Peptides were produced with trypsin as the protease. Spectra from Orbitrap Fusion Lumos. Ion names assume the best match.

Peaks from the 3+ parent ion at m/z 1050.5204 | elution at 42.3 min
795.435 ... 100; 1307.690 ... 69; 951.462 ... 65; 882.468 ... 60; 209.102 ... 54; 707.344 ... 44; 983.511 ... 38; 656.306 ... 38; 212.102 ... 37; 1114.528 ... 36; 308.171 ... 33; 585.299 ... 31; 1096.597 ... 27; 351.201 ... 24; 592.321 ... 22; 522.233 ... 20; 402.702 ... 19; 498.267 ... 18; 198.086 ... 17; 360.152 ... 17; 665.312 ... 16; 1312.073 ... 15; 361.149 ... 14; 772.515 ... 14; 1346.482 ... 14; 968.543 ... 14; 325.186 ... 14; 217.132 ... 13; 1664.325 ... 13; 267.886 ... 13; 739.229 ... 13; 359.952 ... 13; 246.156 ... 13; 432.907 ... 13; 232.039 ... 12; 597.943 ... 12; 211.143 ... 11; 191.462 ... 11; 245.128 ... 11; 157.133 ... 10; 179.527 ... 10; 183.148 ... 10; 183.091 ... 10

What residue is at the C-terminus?
That is lysine (K).

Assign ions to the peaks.
mz,ion
183.148,int PL-CO
209.102,b2
211.143,int PL
212.102,int NP
217.132,int PF-CO
245.128,int PF
308.171,b3
325.186,int PNL
351.201,y3
360.152,int DPF
402.702,b8^2
498.267,y4
522.233,int PFYN
585.299,y5
592.321,b6
656.306,b12-H2O^2
665.312,b12^2
707.344,b7
795.435,y7
882.468,y8
951.462,b9
983.511,y9
1096.597,y10
1114.528,b10
1307.690,y12

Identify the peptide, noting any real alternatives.
  AHVANVDPFYNTALAGSNPNLTSPLSFGFK | 99%

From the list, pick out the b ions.
b2, b3, b6, b7, b8, b9, b10 and b12.